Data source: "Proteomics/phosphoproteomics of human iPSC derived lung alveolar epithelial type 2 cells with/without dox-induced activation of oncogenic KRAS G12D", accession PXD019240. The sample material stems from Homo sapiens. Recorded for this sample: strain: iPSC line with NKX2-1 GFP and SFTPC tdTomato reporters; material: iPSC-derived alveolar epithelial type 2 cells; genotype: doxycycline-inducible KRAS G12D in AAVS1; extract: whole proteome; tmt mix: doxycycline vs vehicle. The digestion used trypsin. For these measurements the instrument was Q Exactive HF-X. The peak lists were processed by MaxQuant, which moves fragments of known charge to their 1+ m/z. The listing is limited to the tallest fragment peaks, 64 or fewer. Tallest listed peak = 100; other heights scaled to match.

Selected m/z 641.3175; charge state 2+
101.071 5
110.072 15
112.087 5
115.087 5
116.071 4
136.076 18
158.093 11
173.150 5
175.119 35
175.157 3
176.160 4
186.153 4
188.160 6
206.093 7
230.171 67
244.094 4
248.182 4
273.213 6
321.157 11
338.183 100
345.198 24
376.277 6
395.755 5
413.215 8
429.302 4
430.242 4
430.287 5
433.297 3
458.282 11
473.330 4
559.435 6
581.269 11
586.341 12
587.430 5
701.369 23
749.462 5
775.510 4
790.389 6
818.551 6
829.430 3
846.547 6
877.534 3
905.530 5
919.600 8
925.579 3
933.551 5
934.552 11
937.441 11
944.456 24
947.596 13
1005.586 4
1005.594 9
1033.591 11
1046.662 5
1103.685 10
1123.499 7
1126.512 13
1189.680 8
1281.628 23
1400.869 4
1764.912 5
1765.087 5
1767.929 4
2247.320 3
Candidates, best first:
1. [+229.1629]-DLQDQDYR, 99%
PTMs: a TMT 6/10/11-plex tag on the N-terminus | Precursor mass error: +0.4 ppm | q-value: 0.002 | Protein: RNA-binding protein 6 (RBM6, P78332) | Protein positions: 439-446 | Neutral mass: 1280.620 Da
Fragment annotation: 175.119 -> y1 | 338.183 -> y2 | 581.269 -> y4 | 937.441 -> y7 | 345.198 -> b1 | 458.282 -> b2 | 586.341 -> b3 | 701.369 -> b4 | 829.430 -> b5 | 944.456 -> b6 | 158.093 -> y1-NH3 | 321.157 -> y2-NH3 | 430.287 -> a2 | 1281.628 -> precursor | 244.094 -> int. QD | 101.071 -> immonium Q | 112.087 -> immonium R-NH3 | 136.076 -> immonium Y | 230.171 -> intact tag